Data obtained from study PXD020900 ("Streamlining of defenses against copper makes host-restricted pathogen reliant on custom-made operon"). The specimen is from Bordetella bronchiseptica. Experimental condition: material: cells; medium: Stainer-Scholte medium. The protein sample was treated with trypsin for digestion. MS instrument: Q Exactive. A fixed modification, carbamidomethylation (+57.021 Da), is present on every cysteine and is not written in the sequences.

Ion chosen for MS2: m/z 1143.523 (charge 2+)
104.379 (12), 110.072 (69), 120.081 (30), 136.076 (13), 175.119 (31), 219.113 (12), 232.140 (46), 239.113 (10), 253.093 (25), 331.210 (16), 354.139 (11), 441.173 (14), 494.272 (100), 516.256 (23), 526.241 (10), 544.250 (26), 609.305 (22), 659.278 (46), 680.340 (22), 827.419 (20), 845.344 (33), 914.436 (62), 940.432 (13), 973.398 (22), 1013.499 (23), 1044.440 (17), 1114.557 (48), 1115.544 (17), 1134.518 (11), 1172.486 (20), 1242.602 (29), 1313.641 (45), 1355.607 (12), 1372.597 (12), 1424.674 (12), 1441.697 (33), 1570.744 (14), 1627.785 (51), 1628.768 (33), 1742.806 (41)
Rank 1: FASTHDGEQAQTVSFADYVGR
Probability: 0.99
Other candidates: -
PTMs: none
Monoisotopic mass: 2285.0349 Da
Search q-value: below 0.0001
Neutral mass: 2285.031 Da
Peak assignments:
- y4+, 494.272
- imm. H, 110.072
- y8+, 914.436
- y15+, 1627.785
- y10+, 1114.557
- b6+, 659.278
- y2+, 232.140
- y12+, 1313.641
- y16+, 1742.806
- b8+, 845.344
- y13+, 1441.697
- y1+, 175.119
- imm. F, 120.081
- y11+, 1242.602
- b5+, 544.250
- internal HD, 253.093
- a5+, 516.256
- y9+, 1013.499
- b9+, 973.398
- y5+, 609.305
- y6+, 680.340
- b11+, 1172.486
- y7+, 827.419
- b10+, 1044.440
- y3+, 331.210
- internal STHD, 441.173
- y14+, 1570.744
- y17++, 940.432
- imm. Y, 136.076
- y13-NH3+, 1424.674
- b2+, 219.113
- b13+, 1372.597
- b13-NH3+, 1355.607
- internal THD, 354.139
- p-H2O++, 1134.518
- b5-H2O+, 526.241
- internal TH, 239.113